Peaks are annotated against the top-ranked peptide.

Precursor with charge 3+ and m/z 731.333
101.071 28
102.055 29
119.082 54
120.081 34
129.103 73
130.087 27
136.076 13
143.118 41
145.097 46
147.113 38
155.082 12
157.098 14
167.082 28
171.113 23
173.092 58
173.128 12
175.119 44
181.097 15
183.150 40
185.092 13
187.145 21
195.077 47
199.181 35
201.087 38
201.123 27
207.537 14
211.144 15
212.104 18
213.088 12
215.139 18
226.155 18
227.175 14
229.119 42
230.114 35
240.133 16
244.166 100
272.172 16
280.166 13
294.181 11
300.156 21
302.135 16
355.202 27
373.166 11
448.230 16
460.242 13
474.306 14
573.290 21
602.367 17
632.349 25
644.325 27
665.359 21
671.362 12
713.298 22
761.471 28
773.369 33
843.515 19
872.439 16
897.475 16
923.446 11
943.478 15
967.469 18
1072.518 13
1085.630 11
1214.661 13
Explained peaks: 147.113 is y1 +K | 244.166 is y2 +P | 573.290 is y5 +AEE | 644.325 is y6 +A | 773.369 is y7 +E | 872.439 is y8 +V | 943.478 is y9 +A | 1072.518 is y10 +E | 173.092 is b2 +TA | 302.135 is b3 +E | 129.103 is y1-H2O | 130.087 is y1-NH3 | 226.155 is y2-H2O | 355.202 is y3-H2O | 155.082 is b2-H2O | 923.446 is b9-H3PO4 | 145.097 is a2 | 300.156 is internal-VEA | 101.071 is imm Q | 102.055 is imm E
Possible peptides: {"TAEAEQT(+79.97)PIVEAVEAAEEPK": 0.90}
Modified residues: phosphorylation on T7
Chemical formula: C90H147N22O39P
Theoretical neutral mass: 2190.9933 Da
Matched intensity: 39%
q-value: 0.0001

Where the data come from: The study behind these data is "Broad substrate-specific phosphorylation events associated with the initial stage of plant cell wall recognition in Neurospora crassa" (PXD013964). Taxon: Neurospora crassa. Experimental condition: strain: FGSC 2489; genotype: wild type; medium: Vogel's salts, pre-grown on 2% sucrose; treatment: glucomannodextrins; dose: 2 mM; time: 2 minute; extract: IMAC phosphopeptide enrichment. The sample was digested using trypsin. Recorded on Q Exactive.